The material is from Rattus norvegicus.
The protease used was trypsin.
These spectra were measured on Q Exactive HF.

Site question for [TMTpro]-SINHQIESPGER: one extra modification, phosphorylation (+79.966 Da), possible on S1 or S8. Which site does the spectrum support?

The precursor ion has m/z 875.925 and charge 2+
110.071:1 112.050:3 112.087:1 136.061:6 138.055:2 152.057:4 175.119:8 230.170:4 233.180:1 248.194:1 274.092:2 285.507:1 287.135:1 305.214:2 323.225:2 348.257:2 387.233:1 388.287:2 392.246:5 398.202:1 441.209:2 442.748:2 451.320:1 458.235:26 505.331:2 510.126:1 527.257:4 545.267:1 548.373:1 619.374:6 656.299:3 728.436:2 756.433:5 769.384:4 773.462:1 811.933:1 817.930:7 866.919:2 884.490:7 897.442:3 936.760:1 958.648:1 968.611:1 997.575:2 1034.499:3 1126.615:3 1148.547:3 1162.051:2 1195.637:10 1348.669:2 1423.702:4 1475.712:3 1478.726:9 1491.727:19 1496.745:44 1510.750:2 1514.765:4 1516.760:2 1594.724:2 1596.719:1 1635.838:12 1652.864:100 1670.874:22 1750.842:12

The ion evidence from b1 at 392.246, b3 at 619.374 and b5 at 884.490 matches a modified S8 and not a modification on S1. [TMTpro]-SINHQIES[Phospho]PGER, with S8 as the site.

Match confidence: near certain
Peaks accounted for:
458.235	y4
1750.842	precursor
1195.637	b8-H3PO4
175.119	y1
884.490	b5
619.374	b3
392.246	b1
756.433	b4
527.257	y5-H3PO4
769.384	y7-H3PO4
1148.547	y10-H3PO4
1034.499	y9-H3PO4
656.299	y6-H3PO4
897.442	y8-H3PO4
1126.615	b7
505.331	b2
441.209	y4-NH3
997.575	b6
866.919	precursor-H2O++
305.214	cleaved tag
728.436	a4
112.087	imm. R-NH3
110.071	imm. H
287.135	y2-NH3